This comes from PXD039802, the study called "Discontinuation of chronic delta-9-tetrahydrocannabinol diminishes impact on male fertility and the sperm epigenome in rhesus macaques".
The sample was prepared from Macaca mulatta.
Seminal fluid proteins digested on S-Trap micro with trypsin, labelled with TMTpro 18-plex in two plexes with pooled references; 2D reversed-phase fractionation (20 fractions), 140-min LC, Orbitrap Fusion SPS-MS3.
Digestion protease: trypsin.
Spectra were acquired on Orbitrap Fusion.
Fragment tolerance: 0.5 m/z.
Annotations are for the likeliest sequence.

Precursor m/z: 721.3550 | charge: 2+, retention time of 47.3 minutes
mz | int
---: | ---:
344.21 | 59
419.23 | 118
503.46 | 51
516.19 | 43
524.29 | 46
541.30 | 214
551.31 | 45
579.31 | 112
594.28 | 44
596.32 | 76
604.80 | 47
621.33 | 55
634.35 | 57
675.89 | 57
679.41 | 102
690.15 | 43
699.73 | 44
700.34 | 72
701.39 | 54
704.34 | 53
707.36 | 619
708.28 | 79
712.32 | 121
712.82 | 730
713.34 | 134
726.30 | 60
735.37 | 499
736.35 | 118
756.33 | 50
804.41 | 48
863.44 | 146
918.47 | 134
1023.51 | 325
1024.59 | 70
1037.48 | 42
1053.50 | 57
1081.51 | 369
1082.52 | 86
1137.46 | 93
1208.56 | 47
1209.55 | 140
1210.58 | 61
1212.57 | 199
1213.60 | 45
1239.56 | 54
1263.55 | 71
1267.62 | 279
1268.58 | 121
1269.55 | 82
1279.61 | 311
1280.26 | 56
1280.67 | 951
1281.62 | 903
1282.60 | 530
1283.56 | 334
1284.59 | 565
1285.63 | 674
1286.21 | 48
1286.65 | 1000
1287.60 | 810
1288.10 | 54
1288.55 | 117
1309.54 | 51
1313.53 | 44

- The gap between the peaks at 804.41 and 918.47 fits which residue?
  The separation is 114.06, consistent with asparagine (N) at residue mass 114.04.

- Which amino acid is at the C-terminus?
  Arginine, i.e. R.

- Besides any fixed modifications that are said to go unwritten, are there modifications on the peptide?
  Yes, specifically a TMTpro tag on the N-terminus and carbamidomethylation on C2.

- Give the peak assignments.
  y2-NH3 344.21; b1 419.23; y3 524.29; a2 551.31; b2 579.31; y4-NH3 621.33; a3 679.41; b3 707.36; b3 iso1 708.28; precursor-H2O^2+ 712.82; y5 735.37; y5 iso1 736.35; b4 804.41; y6 863.44; b5 918.47; y7 1023.51; y7 iso1 1024.59; a6 1053.50; b6 1081.51; b6 iso1 1082.52; b7 1267.62; b7 iso1 1268.58

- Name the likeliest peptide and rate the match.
  (tmtpro)-NC(cam)QPNYWR 0.99